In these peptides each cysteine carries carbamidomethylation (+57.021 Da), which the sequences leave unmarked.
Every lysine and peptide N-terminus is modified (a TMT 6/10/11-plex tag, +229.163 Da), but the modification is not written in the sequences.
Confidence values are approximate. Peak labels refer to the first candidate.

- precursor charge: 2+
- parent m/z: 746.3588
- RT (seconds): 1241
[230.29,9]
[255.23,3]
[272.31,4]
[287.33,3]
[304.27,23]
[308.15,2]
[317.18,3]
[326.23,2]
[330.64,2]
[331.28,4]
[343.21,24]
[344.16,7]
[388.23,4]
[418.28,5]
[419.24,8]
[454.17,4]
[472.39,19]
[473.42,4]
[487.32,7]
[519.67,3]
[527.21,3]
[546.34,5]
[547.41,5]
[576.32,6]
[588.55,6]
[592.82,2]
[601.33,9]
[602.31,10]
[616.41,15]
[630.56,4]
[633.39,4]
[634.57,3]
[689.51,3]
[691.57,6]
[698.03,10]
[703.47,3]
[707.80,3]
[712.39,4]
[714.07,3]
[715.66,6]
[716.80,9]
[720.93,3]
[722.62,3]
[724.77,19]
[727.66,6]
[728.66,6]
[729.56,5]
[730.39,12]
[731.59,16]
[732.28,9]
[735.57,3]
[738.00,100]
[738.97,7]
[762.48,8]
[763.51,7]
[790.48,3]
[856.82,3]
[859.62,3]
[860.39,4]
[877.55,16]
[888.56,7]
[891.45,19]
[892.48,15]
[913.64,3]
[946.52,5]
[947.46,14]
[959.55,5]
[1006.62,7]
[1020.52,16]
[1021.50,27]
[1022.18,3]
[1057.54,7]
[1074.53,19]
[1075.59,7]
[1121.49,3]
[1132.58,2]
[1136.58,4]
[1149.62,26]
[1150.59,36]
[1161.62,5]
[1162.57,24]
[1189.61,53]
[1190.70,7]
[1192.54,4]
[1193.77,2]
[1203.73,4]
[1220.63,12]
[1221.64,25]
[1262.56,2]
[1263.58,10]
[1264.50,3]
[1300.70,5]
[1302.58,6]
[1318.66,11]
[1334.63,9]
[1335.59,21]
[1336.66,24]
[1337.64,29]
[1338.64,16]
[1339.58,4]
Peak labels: 272.31 = y2 | 343.21 = y3 | 472.39 = y4 | 601.33 = y5 | 730.39 = y6 | 946.52 = y8 | 1074.53 = y9 | 1161.62 = y10 | 331.28 = b1 | 418.28 = b2 | 546.34 = b3 | 633.39 = b4 | 762.48 = b5 | 891.45 = b6 | 1020.52 = b7 | 1149.62 = b8 | 1220.63 = b9 | 255.23 = y2-NH3 | 326.23 = y3-NH3 | 712.39 = y6-H2O | 1057.54 = y9-NH3 | 616.41 = b4-NH3 | 1132.58 = b8-NH3 | 1300.70 = b10-NH3 | 473.42 = y4 iso1 | 1075.59 = y9 iso1
Sequences that fit:
#1 TSQSEEEEAPR - firm, 99%
PTMs: only the fixed ones
Chemical formula: C57[13C]4H99N16[15N]O26
Error: -1.4 ppm
Bonds covered: 9 of 10
Protein match: [F-actin]-monooxygenase MICAL3 (MICAL3, Q7RTP6)
Location: 684-694
Measured neutral mass: 1490.703 Da
Stretches of unproven order: P10-R11

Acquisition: Sample: Homo sapiens. Proteolysis was carried out with trypsin. The peptide ions were fragmented by CID; the mass spectrometer was Orbitrap Fusion Lumos. Fragment tolerance: 0.5 m/z.